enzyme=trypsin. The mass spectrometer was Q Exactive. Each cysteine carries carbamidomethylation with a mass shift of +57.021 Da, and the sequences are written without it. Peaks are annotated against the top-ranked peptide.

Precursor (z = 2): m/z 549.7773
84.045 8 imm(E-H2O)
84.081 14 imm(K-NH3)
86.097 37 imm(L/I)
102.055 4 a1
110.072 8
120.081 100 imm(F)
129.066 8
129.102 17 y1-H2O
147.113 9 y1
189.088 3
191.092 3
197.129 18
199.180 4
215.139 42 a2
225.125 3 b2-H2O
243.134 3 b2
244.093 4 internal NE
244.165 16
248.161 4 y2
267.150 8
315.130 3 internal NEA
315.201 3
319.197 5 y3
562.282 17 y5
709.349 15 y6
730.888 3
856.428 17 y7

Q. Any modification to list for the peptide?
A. None to report.

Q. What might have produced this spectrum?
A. EIFFNEATK
Est. probability: 99%
Other contenders: n/a

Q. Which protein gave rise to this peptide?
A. Scol-GGT (A0A646QI04), residues 193 to 201.

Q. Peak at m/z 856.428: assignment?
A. m/z 856.428, ion y7, the last 7 residues (FFNEATK), charge 1+.

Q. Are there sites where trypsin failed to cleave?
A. No site was missed.

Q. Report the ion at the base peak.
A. That peak, m/z 120.081, is imm(F): the immonium ion of phenylalanine.